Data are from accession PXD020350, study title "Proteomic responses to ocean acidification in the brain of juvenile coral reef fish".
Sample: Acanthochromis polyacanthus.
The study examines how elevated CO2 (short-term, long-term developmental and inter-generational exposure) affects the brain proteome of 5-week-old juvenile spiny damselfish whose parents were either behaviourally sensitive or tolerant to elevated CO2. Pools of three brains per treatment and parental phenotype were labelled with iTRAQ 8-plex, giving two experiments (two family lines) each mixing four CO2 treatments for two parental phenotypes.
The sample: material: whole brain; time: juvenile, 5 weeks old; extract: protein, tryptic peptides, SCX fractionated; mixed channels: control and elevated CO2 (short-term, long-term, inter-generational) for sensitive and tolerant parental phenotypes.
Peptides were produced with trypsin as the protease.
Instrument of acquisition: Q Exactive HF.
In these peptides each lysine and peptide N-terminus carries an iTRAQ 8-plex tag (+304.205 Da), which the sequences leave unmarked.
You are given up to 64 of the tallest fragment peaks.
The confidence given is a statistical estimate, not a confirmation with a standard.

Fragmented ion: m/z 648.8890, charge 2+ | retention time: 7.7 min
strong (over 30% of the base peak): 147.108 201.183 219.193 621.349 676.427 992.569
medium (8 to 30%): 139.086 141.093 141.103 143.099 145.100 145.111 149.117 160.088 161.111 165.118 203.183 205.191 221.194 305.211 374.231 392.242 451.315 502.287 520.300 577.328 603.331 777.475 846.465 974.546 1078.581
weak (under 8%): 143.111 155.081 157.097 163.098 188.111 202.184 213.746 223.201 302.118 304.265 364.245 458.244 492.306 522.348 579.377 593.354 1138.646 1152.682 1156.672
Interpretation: SQTPGAK (very strong, 99%)
Molecular formula: C42[13C]14H97N15[15N]2O17; Precursor error: -1.9 ppm; Bonds covered: 6 of 6; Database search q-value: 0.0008; Observed mass: 1295.763 Da; Order not shown by the fragments: none
Peaks accounted for:
676.43 → y4
621.35 → b3
520.30 → b2
451.32 → y1
392.24 → b1
603.33 → b3-H2O
305.21 → tag ion
777.48 → y5
846.47 → b6
502.29 → b2-H2O
579.38 → y3
492.31 → a2
593.35 → a3
364.25 → a1
522.35 → y2